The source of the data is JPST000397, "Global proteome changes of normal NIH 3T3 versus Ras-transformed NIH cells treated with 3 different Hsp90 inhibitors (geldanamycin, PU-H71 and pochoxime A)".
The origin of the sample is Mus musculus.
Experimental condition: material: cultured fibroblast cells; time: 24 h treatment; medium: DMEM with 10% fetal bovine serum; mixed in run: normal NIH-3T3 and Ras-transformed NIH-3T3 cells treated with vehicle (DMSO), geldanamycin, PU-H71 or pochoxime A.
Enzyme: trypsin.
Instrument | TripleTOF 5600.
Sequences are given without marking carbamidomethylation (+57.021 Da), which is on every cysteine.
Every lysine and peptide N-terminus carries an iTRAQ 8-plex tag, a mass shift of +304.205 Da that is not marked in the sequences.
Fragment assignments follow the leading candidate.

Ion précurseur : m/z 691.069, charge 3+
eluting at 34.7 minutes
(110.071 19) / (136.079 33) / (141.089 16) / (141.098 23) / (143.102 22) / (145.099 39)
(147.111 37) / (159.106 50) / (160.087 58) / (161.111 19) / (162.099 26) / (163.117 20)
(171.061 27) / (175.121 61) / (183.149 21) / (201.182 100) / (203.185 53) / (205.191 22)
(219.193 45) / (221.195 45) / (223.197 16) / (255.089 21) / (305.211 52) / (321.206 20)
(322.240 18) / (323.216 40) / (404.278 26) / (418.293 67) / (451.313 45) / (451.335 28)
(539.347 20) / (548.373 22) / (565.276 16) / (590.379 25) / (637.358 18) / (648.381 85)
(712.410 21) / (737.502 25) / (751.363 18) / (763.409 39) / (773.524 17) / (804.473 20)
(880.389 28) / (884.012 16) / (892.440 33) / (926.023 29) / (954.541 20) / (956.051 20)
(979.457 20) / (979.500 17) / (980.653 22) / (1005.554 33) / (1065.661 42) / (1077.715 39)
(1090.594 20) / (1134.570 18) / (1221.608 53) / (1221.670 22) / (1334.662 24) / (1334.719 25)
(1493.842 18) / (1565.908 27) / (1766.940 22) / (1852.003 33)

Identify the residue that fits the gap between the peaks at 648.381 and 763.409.
That is a gap of 115.028, so it matches aspartate (D) (residue mass 115.027).

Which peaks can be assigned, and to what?
175.121 y1 +R; 648.381 y6; 763.409 y7 +D; 892.440 y8 +E; 1005.554 y9 +I; 1134.570 y10 +E; 1221.608 y11 +S; 1334.719 y12 +I; 737.502 b1 +K; 590.379 b5 2+; 712.410 b7 2+ +ED; 1565.908 b9 +AA; 305.211 intact tag

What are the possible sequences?
1. KISEIEDAAFLAR	0.99

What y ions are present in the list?
y1, y6, y7, y8, y9, y10, y11 and y12.

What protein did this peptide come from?
Erlin-2 (Erlin2, Q8BFZ9), residues 241 to 253.

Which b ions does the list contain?
b1, b5, b7 and b9.